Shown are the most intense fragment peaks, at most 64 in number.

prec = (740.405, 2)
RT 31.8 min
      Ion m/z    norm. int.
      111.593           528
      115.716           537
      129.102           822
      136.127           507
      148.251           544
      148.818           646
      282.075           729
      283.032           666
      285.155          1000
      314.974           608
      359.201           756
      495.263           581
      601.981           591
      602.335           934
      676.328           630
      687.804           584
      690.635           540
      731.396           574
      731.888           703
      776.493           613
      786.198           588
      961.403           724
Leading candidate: GINLTHIESRPSR [0.90]
Formula: C62H106N22O20 | Intensity explained: 28% | Bond coverage: 3 of 12 | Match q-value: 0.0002 | Protein: Phenylalanine-4-hydroxylase (PAH, A0A671WTF0) | Location: 68-80 | Precursor neutral mass: 1478.795 Da | Order taken from the database: G1-N3, L4-E8, S9-R10, P11-R13
Peak identities:
285.155  b(3)
359.201  y(3)
602.335  y(5)
731.396  parent-H2O^2
731.888  parent-NH3^2

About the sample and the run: Species of origin: Sparus aurata. Proteolysis: trypsin. Recorded on Q Exactive.